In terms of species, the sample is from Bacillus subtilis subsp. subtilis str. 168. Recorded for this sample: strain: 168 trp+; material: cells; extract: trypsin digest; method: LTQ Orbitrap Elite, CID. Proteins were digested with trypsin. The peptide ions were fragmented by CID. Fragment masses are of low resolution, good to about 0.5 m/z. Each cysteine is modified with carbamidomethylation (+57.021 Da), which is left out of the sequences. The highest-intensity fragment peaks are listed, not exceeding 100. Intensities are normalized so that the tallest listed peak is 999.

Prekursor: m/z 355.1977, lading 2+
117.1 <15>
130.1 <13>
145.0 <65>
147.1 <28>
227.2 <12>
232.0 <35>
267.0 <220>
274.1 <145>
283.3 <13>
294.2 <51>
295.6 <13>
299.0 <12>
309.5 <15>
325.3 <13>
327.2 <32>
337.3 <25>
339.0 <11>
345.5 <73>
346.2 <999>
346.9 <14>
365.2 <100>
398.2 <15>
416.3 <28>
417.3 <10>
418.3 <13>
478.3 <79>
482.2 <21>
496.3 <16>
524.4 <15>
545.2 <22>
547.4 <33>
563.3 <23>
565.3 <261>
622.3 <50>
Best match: SGSLAFK
Confidence: very strong
PTMs: none
Formula: C32H52N8O10
Source protein: Chaperone protein HtpG (htpG, P46208)
Species: Bacillus subtilis
Peak assignments: 145.0 [b2], 147.1 [y1], 232.0 [b3], 274.1 [y5-H2O++], 294.2 [y2], 327.2 [b4-H2O], 346.2 [p-H2O++], 365.2 [y3], 416.3 [b5], 417.3 [b5 iso1], 478.3 [y4], 545.2 [b6-H2O], 547.4 [y5-H2O], 563.3 [b6], 565.3 [y5], 622.3 [y6]